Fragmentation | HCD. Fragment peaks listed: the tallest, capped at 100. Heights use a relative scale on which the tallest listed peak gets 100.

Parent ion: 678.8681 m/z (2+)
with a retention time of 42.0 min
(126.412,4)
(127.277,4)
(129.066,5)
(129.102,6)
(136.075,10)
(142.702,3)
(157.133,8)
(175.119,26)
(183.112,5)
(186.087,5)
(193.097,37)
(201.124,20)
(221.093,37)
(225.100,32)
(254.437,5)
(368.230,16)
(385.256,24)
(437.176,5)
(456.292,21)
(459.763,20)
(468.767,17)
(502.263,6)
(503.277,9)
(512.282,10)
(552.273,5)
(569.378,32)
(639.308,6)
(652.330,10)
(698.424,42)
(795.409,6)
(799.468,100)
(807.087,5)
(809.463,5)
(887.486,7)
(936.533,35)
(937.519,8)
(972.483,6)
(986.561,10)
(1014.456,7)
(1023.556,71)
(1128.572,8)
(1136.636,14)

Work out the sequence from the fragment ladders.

For precursor m/z 678.8681 and charge 2+: neutral mass 1355.722 Da.

y ions read from the C-terminal end; the starting point is water plus a proton (19.018):
y1 175.119: +156.101 = R
y3 385.256: +210.137 = tentatively L/I + P, order unknown
y4 456.292: +71.036 = A
y5 569.378: +113.086 = L/I
y6 698.424: +129.046 = E
y7 799.468: +101.044 = T
y8 936.533: +137.065 = H
y9 1023.556: +87.023 = S
y10 1136.636: +113.080 = L/I
Going from the last y ion to the whole peptide (MH+): 220.09 = tentatively G + Y, order unknown

b series, reading in from the N-terminus, initial value a proton (1.007):
b2 221.093: +220.086 = tentatively G + Y, order unknown
b 972.483: +751.390 = a gap that this step does not resolve
Step from the final b ion to the whole peptide (MH+ - H2O): 366.24 = a gap that this step does not resolve

That gives <gap 220.086>LSHTELA<gap 210.137>R; these steps do not settle the rest. Each L may be isoleucine.

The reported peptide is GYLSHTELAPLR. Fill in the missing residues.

GY weighs 220.085, for the gap of 220.086.
PL weighs 210.137, for the gap of 210.137.
The peptide's calculated mass is 1355.720 Da.

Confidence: high
Peak assignments: 136.075 = imm(Y) | 175.119 = y1 | 183.112 = internal LS-H2O | 193.097 = a2 | 201.124 = internal LS | 221.093 = b2 | 225.100 = internal SH | 368.230 = y3-NH3 | 385.256 = y3 | 456.292 = y4 | 459.763 = y8-H2O 2+ | 468.767 = y8 2+ | 503.277 = y9-H2O 2+ | 512.282 = y9 2+ | 569.378 = y5 | 698.424 = y6 | 799.468 = y7 | 936.533 = y8 | 972.483 = b9 | 1023.556 = y9 | 1136.636 = y10